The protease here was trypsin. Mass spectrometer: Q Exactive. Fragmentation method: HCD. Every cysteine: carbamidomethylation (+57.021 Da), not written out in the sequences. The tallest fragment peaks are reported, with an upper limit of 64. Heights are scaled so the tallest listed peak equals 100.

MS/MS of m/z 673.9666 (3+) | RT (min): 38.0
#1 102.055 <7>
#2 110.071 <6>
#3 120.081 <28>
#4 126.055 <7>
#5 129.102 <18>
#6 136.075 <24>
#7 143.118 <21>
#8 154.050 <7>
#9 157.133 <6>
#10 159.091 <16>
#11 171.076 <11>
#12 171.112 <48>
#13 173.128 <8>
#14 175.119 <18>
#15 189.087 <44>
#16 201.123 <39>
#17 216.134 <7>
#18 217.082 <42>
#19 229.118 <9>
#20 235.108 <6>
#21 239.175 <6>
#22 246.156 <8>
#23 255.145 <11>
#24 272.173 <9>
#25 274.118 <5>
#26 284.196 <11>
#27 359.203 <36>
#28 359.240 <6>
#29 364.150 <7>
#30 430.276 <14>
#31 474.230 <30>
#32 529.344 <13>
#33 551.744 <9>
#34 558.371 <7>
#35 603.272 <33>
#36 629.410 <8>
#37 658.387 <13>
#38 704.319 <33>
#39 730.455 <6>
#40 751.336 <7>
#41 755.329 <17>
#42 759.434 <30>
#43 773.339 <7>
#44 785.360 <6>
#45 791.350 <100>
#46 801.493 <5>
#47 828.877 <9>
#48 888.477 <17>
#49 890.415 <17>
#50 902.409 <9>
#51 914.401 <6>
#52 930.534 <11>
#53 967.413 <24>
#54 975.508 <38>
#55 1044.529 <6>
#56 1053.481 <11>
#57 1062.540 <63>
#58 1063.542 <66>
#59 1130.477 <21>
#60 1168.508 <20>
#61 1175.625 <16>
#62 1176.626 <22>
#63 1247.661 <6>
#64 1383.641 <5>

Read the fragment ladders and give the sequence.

A neutral mass of 2018.878 Da follows from the precursor at m/z 673.9666 with charge 3+.

The y series goes from the C-terminus, and its starting value is water plus a proton (19.018):
y1 175.119: +156.101 = R
y2 272.173: +97.054 = P
y3 359.203: +87.030 = S
y4 474.230: +115.027 = D
y5 603.272: +129.042 = E
y6 704.319: +101.047 = T
y7 791.350: +87.031 = S
y8 890.415: +99.065 = V
y9 1053.481: +163.066 = Y
y10 1168.508: +115.027 = D
y12 1383.641: +215.133 = maybe K + S; order not shown
From the final y ion to the whole peptide (MH+): 636.24 = a stretch that the mass alone does not identify

b fragments, read from the N-terminus, starting with one proton (1.007):
b2 217.082: +216.075 = maybe D + T, or E + S; order not shown
b3 364.150: +147.068 = F
b ion 967.413: +603.263 = a stretch that the mass alone does not identify
b ion 1130.477: +163.064 = Y

Joining the ladders at b 364.150 and y 1383.641: 273.10 = maybe C(+57.02) + L/I, or S + W; order not shown

So far the sequence reads (216.075 Da)F(273.10 Da)(215.133 Da)DYVSTEDSPR, with masses in place of the unread parts.

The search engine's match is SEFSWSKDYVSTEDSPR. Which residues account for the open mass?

The gap of 216.075 is SE, calculated 216.075.
The gap of 273.10 is SW, calculated 273.111.
The gap of 215.133 is SK, calculated 215.127.
Its calculated mass is 2018.886 Da, and the precursor gives 2018.878.

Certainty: near certain
Matched peaks: imm. E 102.055, imm. F 120.081, imm. Y 136.075, imm. W 159.091, y1 175.119, a2 189.087, int SK 216.134, b2 217.082, int FS 235.108, y2-NH3 255.145, y2 272.173, int SW 274.118, y3 359.203, b3 364.150, y4 474.230, y5 603.272, y6 704.319, y7-H2O 773.339, y13^2 785.360, y7 791.350, y14^2 828.877, y8 890.415, y15^2 902.409, b8 967.413, y9 1053.481, b9 1130.477, y10 1168.508, y12 1383.641
Apparently also in the isolation window: VALSSETEVALAR/2 at m/z 673.37, with b2 171.112, y2 246.156, b3 284.196, y3 359.240, y4 430.276, y5 529.344, y6 658.387, y7 759.434, y8 888.477, y9 975.508, y10 1062.540, y11 1175.625